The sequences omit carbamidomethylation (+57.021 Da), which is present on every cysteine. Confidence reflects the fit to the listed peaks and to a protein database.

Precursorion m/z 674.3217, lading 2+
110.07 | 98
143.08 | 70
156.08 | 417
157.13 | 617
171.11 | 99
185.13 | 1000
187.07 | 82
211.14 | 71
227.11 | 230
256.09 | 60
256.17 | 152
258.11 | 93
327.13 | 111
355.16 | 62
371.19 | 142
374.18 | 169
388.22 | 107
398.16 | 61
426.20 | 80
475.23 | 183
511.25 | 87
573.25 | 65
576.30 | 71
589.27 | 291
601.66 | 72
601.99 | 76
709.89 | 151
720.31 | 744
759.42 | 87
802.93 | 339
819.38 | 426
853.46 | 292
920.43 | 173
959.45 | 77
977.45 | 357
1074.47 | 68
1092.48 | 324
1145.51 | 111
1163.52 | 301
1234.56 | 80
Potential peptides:
1. LAADGTVMNTFAH, probability 99%
Modified residues: none; Monoisotopic mass: 1346.6289 Da; Precursor error: -0.0 ppm; Explained intensity: 79%; Backbone bonds with an ion: 12 of 12; Protein: Heat shock protein beta-7 (HSPB7, Q9UBY9); Residues: 112-124; Measured neutral mass: 1346.629 Da; Order not shown by the fragments: none
Explained peaks: y1 156.08 | y2 227.11 | y3 374.18 | y4 475.23 | y5 589.27 | y6 720.31 | y7 819.38 | y8 920.43 | y9 977.45 | y10 1092.48 | y11 1163.52 | y12 1234.56 | b2 185.13 | b3 256.17 | b4 371.19 | y9-18 959.45 | y10-18 1074.47 | y11-18 1145.51 | y11-18(2+) 573.25 | b6-18 511.25 | a2 157.13 | internal AA 143.08 | internal AD 187.07 | internal AAD 258.11 | immonium H 110.07

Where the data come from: Sample organism: Homo sapiens. The fragments were produced by HCD.